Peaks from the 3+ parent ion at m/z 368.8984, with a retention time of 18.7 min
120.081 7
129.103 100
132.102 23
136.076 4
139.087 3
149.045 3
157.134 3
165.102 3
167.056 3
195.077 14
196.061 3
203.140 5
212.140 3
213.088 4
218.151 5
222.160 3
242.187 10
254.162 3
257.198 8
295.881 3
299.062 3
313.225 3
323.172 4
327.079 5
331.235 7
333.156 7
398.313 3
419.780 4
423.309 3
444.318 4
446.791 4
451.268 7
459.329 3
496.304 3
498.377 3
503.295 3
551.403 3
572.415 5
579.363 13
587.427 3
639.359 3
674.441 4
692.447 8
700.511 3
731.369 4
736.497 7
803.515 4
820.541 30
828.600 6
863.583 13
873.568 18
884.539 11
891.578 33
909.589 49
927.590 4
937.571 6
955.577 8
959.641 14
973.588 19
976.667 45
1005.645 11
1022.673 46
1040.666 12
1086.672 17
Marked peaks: y1 132.10 | y2 203.14 | b2-64 213.09 | y3-18 313.23 | y3 331.24 | y4 444.32 | y5 572.42 | y6 700.51 | y7 828.60 | b7-18 884.54 | b8-64 909.59 | b8-18 955.58 | b8 973.59
Interpretation: EM(+15.99)KKKLKAL (0.90)
Elemental formula: C49H93N13O13S; Source protein: Utrophin (UTRN, P46939); Protein positions: 726-734; Organism: Homo sapiens; Order not fixed by the main ion series: E1-M2

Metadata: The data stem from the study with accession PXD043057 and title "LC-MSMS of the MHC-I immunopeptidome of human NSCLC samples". Sampled organism(s): Homo sapiens. The sample: material: lung tumor tissue; clinical group: non-small cell lung carcinoma; extract: MHC class I immunoprecipitation (W6/32), eluted peptides. Measurement was carried out with no protease digestion. Instrument used: orbitrap.